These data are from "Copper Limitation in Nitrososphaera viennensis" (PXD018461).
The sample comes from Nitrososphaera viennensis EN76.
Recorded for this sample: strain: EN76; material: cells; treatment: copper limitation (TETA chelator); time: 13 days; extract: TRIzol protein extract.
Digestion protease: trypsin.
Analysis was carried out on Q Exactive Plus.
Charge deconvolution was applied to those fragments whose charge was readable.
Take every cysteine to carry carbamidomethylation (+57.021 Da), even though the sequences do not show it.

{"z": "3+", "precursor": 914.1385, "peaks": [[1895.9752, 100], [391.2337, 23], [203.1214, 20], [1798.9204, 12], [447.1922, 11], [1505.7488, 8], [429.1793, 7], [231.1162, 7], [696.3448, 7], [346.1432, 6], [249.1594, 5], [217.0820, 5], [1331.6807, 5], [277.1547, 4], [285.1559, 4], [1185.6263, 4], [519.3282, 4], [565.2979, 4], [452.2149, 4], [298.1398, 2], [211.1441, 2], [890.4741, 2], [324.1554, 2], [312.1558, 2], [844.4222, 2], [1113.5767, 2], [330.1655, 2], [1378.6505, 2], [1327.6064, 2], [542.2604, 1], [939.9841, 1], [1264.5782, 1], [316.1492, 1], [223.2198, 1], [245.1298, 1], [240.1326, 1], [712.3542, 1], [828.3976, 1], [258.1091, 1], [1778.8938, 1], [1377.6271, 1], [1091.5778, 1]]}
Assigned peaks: y16 (1895.9752); y3 (391.2337); a2 (203.1214); y15 (1798.9204); b4 (447.1922); b4-H2O (429.1793); b2 (231.1162); b3 (346.1432); internal-DT (217.0820); y11 (1331.6807); y2-NH3 (277.1547); internal-IGN (285.1559); y4 (519.3282); internal-PPEQL (565.2979); internal-PPEQ (452.2149); internal-VDT-H2O (298.1398); internal-LP (211.1441); internal-PPE (324.1554); internal-DTI-H2O (312.1558); b8 (844.4222); y9 (1113.5767); internal-DTI (330.1655); b5-H2O (542.2604); y16-NH3²⁺ (939.9841); internal-VDT (316.1492); internal-PF (245.1298); internal-EQ (258.1091)
Best match: MVDTIGNLPPEQLFACYSALKPFK picked at isotope +1 (fairly confident)
PTMs: only the fixed ones
Elemental formula: C126H195N29O35S2
Bonds covered: 9 of 23
Order not shown by the fragments: M1-V2, I5-L8, P10-L13, F14-A15, C16-L20, P22-K24